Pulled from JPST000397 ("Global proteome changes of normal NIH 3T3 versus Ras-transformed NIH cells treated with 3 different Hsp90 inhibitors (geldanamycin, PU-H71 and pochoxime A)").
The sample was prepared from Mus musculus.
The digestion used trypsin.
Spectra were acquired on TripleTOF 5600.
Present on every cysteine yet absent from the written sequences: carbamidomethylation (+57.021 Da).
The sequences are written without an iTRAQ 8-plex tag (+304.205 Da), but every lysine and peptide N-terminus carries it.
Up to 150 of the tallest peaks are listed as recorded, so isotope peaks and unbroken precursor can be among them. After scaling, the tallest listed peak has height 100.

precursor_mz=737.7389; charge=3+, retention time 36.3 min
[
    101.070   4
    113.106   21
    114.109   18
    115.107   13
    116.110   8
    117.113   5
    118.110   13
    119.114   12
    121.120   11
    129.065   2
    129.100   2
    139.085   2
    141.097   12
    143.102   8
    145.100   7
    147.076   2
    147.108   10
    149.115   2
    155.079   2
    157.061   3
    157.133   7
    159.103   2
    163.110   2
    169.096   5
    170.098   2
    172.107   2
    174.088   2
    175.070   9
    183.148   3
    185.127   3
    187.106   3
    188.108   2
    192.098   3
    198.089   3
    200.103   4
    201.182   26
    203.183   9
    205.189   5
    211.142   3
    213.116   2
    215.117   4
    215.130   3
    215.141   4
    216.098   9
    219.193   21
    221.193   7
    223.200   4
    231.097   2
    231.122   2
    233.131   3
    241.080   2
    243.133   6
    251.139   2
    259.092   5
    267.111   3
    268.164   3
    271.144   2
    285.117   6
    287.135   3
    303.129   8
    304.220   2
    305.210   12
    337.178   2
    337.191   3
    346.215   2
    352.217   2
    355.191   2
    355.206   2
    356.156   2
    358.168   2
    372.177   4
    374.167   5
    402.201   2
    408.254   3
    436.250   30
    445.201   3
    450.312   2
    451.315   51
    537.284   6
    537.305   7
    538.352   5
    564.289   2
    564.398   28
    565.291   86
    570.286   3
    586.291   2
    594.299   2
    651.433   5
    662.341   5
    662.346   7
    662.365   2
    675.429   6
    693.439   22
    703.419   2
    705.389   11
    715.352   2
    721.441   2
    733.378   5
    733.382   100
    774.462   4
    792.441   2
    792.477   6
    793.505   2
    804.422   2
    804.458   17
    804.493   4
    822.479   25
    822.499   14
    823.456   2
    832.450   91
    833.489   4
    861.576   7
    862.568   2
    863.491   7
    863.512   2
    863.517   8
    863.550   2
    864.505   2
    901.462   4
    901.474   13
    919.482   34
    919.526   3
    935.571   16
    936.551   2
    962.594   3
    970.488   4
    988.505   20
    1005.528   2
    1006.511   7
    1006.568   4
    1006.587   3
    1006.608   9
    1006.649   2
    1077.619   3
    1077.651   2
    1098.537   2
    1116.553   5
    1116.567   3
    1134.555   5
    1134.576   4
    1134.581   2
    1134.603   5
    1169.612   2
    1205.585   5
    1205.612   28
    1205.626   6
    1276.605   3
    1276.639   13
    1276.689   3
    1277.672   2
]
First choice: MEPAVSSQAAIEELK
ID confidence: 0.99
Mods: only the fixed ones
Molecular formula: C82[13C]14H163N23[15N]2O31S
Calculated monoisotopic mass: 2210.2078 Da
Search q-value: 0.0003
Organism: Mus musculus
Precursor neutral mass: 2210.195 Da
Fragment annotation:
451.32  y1
564.40  y2
693.44  y3
822.48  y4
935.57  y5
1006.61  y6
1077.65  y7
436.25  b1
565.29  b2
662.35  b3
733.38  b4
832.45  b5
919.48  b6
1006.51  b7
1134.58  b8
1205.61  b9
1276.64  b10
675.43  y3-H2O
804.46  y4-H2O
901.47  b6-H2O
988.51  b7-H2O
1116.57  b8-H2O
408.25  a1
537.31  a2
705.39  a4
147.08  int. SS-CO
157.06  int. SS-H2O
157.13  int. AI-CO
169.10  int. PA
172.11  int. QA-CO
175.07  int. SS
185.13  int. AI
187.11  int. VS
200.10  int. QA
216.10  int. SQ
231.10  int. EE-CO
241.08  int. EE-H2O
243.13  int. IE
259.09  int. EE
268.16  int. PAV
285.12  int. SSQ-H2O
287.14  int. SQA
303.13  int. SSQ
358.17  int. SQAA
372.18  int. IEE
374.17  int. SSQA
570.29  int. PAVSSQ
101.07  imm. Q
305.21  whole tag
113.11  reporter ion
114.11  reporter ion
115.11  reporter ion
116.11  reporter ion
117.11  reporter ion
118.11  reporter ion
119.11  reporter ion
121.12  reporter ion
Probably co-isolated: TLTTAAVSTAQPILSK, 3+, precursor 737.44. Ions: y3 651.43, b4 721.44, b5 792.48, b6 863.51